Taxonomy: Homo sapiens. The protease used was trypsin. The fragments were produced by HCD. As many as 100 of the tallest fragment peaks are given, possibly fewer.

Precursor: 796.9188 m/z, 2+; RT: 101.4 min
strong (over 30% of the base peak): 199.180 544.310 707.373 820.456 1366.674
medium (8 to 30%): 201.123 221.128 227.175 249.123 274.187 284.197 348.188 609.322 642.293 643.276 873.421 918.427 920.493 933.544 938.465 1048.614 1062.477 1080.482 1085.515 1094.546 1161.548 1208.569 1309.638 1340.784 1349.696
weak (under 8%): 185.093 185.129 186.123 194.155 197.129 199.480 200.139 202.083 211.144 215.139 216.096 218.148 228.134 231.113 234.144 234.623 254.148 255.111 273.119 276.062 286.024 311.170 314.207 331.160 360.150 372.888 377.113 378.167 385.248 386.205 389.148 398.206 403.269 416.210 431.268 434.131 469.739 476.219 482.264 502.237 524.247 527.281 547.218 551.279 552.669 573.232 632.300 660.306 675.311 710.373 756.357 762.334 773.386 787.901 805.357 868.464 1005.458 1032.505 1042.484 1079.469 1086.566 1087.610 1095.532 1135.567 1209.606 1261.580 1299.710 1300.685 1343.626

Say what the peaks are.
234.144 [y2 +SK] | 348.188 [y3 +N] | 544.310 [y5 +PV] | 707.373 [y6 +Y] | 820.456 [y7 +I] | 933.544 [y8 +I] | 1309.638 [y11 +TN(deam)C(cam)] | 1366.674 [y12 +G] | 227.175 [b2 +LI] | 284.197 [b3 +G] | 385.248 [b4 +T] | 660.306 [b6 +N(deam)C(cam)] | 773.386 [b7 +I] | 331.160 [y3-NH3] | 527.281 [y5-NH3] | 482.264 [b5-H2O] | 642.293 [b6-H2O] | 643.276 [b6-NH3] | 756.357 [b7-NH3] | 868.464 [b8-H2O] | 1032.505 [b9-NH3] | 199.180 [a2] | 197.129 [int. PV] | 202.083 [int. NS] | 311.170 [int. PVN] | 377.113 [int. TN(deam)C(cam)] | 389.148 [int. N(deam)C(cam)I] | 398.206 [int. PVNS] | 502.237 [int. N(deam)C(cam)II]

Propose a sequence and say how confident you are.
LIGTN(deam)C(cam)IIYPVNSK
Estimated probability: 0.99

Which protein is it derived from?
(E3-independent) E2 ubiquitin-conjugating enzyme (UBE2O, Q9C0C9), residues 177 to 190.

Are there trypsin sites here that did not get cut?
Missed sites: 0.